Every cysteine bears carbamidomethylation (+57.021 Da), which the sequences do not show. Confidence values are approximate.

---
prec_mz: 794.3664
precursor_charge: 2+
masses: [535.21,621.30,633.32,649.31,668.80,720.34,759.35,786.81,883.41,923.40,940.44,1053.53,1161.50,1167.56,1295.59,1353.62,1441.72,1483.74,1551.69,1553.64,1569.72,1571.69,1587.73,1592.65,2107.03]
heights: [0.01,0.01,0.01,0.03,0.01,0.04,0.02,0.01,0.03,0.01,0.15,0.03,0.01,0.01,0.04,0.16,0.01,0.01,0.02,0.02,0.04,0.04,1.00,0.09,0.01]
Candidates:
1. AYGENIGYSEK(hib)DR [0.90]
PTMs: hydroxyisobutyrylation on K11 | Precursor error: -1.9 ppm | Cleavages seen: 7 of 12 | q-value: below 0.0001 | Protein's organism: Mus musculus | Observed mass: 1586.718 Da | Order not fixed by the main ion series: A1-Y2, G3-E4, E10-R13
Peak annotations: 633.32 -> y(4); 720.34 -> y(5); 883.41 -> y(6); 940.44 -> y(7); 1053.53 -> y(8); 1167.56 -> y(9); 1353.62 -> y(11); 535.21 -> b(5); 923.40 -> y(7)-NH3; 668.80 -> y(11)-NH3++; 1587.73 -> p

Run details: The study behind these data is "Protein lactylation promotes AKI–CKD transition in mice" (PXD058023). Species sampled: Mus musculus. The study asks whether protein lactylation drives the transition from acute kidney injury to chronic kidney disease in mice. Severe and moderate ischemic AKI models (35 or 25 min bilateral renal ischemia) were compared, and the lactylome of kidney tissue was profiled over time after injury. Experimental condition: material: kidney. Proteins were cut into peptides with trypsin. Recorded on timsTOF Pro. Note that fragments of known charge are reported as if singly charged.